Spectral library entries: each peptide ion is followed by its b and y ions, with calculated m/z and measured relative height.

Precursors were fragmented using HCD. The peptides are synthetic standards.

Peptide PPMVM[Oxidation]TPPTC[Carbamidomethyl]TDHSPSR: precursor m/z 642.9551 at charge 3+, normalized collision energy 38
```text
1355.601: 3 [y12]
1254.553: 23 [y11]
1157.500: 34 [y10]
1060.448: 16 [y9]
959.400: 26 [y8]
799.369: 25 [y7]
698.322: 21 [y6]
678.304: 3 [y12++]
673.305: 45 [b6]
627.780: 100 [y11++]
583.295: 88 [y5]
579.254: 27 [y10++]
572.257: 20 [b5]
530.727: 3 [y9++]
480.204: 7 [y8++]
446.236: 48 [y4]
425.222: 31 [b4]
400.188: 3 [y7++]
359.204: 36 [y3]
326.153: 18 [b3]
292.151: 12 [y5++]
195.113: 11 [b2]
175.119: 28 [y1]
```

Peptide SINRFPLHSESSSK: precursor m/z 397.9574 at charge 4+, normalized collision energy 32
```text
874.427: 8 [y8]
828.473: 5 [b7]
761.342: 36 [y7]
694.849: 4 [y12++]
678.339: 4 [b12++]
624.284: 100 [y6]
618.336: 5 [b5]
591.307: 4 [b10++]
559.777: 2 [y10++]
537.251: 18 [y5]
526.785: 4 [b9++]
501.263: 14 [y13+++]
486.243: 13 [y9++]
483.269: 12 [b8++]
471.267: 18 [b4]
463.569: 55 [y12+++]
437.717: 4 [y8++]
408.209: 31 [y4]
381.175: 53 [y7++]
321.177: 13 [y3]
236.137: 8 [b4++]
234.145: 25 [y2]
201.123: 21 [b2]
147.113: 36 [y1]
```

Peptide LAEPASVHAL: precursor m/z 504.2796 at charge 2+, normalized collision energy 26
```text
894.468: 17 [y9]
876.457: 19 [b9]
823.431: 17 [y8]
805.420: 13 [b8]
694.388: 100 [y7]
597.336: 10 [y6]
526.298: 15 [y5]
439.266: 7 [y4]
438.732: 19 [b9++]
412.219: 4 [y8++]
411.224: 2 [b4]
403.214: 4 [b8++]
347.698: 37 [y7++]
340.198: 18 [y3]
314.171: 22 [b3]
299.171: 4 [y6++]
203.139: 3 [y2]
185.128: 61 [b2]
132.102: 31 [y1]
```

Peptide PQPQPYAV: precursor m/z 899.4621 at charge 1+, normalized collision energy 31
```text
782.383: 4 [b7]
711.346: 3 [b6]
674.351: 36 [y6]
577.298: 3 [y5]
548.283: 2 [b5]
451.230: 22 [b4]
449.239: 92 [y4]
352.187: 4 [y3]
323.171: 6 [b3]
226.119: 100 [b2]
189.123: 1 [y2]
```

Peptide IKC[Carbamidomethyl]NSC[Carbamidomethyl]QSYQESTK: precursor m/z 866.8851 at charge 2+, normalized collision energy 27
```text
1491.584: 100 [y12]
1398.578: 25 [b11]
1331.553: 33 [y11]
1269.535: 8 [b10]
1217.510: 33 [y10]
1130.478: 25 [y9]
970.448: 17 [y8]
891.381: 8 [b7]
842.389: 25 [y7]
810.343: 83 [y13++]
755.357: 17 [y6]
746.296: 33 [y12++]
592.294: 25 [y5]
464.235: 33 [y4]
402.217: 25 [b3]
335.193: 42 [y3]
248.160: 8 [y2]
242.186: 42 [b2]
147.113: 8 [y1]
```

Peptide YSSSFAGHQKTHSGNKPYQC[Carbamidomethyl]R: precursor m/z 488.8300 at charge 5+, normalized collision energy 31
```text
1246.575: 3 [y10]
1109.516: 6 [y9]
1022.484: 5 [y8]
965.462: 3 [y7]
899.432: 6 [y15++]
851.419: 4 [y6]
802.392: 14 [y13++]
738.362: 17 [y12++]
730.680: 14 [y19+++]
723.324: 100 [y5]
702.664: 19 [b19+++]
701.669: 59 [y18+++]
674.315: 20 [y11++]
672.659: 49 [y17+++]
626.271: 24 [y4]
623.791: 15 [y10++]
623.636: 78 [y16+++]
599.957: 50 [y15+++]
580.950: 28 [y14+++]
555.261: 30 [y9++]
535.263: 8 [y13+++]
511.745: 8 [y8++]
483.235: 11 [y7++]
463.208: 17 [y3]
449.879: 6 [y11+++]
426.213: 14 [y6++]
416.196: 13 [y10+++]
362.166: 31 [y5++]
335.150: 4 [y2]
251.103: 21 [b2]
175.119: 13 [y1]
```

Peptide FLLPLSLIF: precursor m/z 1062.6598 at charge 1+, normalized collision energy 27
```text
897.581: 21 [b8]
802.507: 16 [y7]
784.497: 76 [b7]
689.423: 100 [y6]
671.413: 94 [b6]
584.381: 16 [b5]
479.286: 3 [y4]
471.297: 23 [b4]
374.244: 27 [b3]
279.170: 6 [y2]
261.160: 27 [b2]
```

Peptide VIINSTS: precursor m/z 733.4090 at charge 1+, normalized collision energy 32
```text
521.257: 12 [y5]
440.287: 19 [b4]
408.173: 14 [y4]
326.244: 23 [b3]
294.130: 14 [y3]
213.160: 100 [b2]
207.098: 24 [y2]
```

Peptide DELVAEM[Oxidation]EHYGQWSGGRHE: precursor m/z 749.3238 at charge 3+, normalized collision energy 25
```text
1176.518: 1 [y10]
1013.455: 4 [y9]
1001.447: 20 [y17++]
944.905: 47 [y16++]
895.371: 100 [y15++]
859.852: 24 [y14++]
828.375: 9 [y7]
795.331: 10 [y13++]
721.813: 5 [y12++]
657.292: 5 [y11++]
642.295: 9 [y6]
588.763: 2 [y10++]
555.263: 7 [y5]
528.266: 3 [b5]
507.231: 1 [y9++]
457.229: 13 [b4]
414.691: 3 [y7++]
358.161: 59 [b3]
285.119: 2 [y2]
278.135: 1 [y5++]
245.077: 61 [b2]
148.060: 2 [y1]
```

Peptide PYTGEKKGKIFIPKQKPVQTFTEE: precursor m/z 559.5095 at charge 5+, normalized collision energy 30
```text
1362.778: 3 [b12]
922.543: 2 [b16++]
858.496: 2 [b15++]
806.130: 8 [b21+++]
804.425: 2 [b7]
794.466: 7 [b14++]
757.107: 12 [b20+++]
730.419: 5 [b13++]
723.424: 7 [b19+++]
681.893: 46 [b12++]
680.738: 6 [b18+++]
676.330: 2 [b6]
625.351: 11 [b11++]
615.365: 6 [b16+++]
548.235: 5 [b5]
529.980: 4 [b14+++]
495.274: 7 [b9++]
487.282: 2 [b13+++]
454.931: 17 [b12+++]
417.236: 3 [b11+++]
402.716: 3 [b7++]
362.171: 5 [b3]
277.103: 3 [y2]
261.123: 15 [b2]
148.060: 100 [y1]
```

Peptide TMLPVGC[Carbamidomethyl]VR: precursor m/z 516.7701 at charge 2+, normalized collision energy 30
```text
800.445: 16 [y7]
687.361: 100 [y6]
590.308: 8 [y5]
491.239: 11 [y4]
400.726: 11 [y7++]
346.180: 6 [b3]
344.184: 40 [y6++]
233.095: 54 [b2]
175.119: 2 [y1]
```

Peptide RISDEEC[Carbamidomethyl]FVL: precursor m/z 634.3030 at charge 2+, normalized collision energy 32
```text
1136.504: 13 [b9]
1037.436: 100 [b8]
890.367: 79 [b7]
730.337: 36 [b6]
601.294: 13 [b5]
519.221: 2 [b8++]
472.251: 6 [b4]
445.687: 5 [b7++]
365.672: 10 [b6++]
357.224: 2 [b3]
270.192: 3 [b2]
231.170: 17 [y2]
132.102: 12 [y1]
```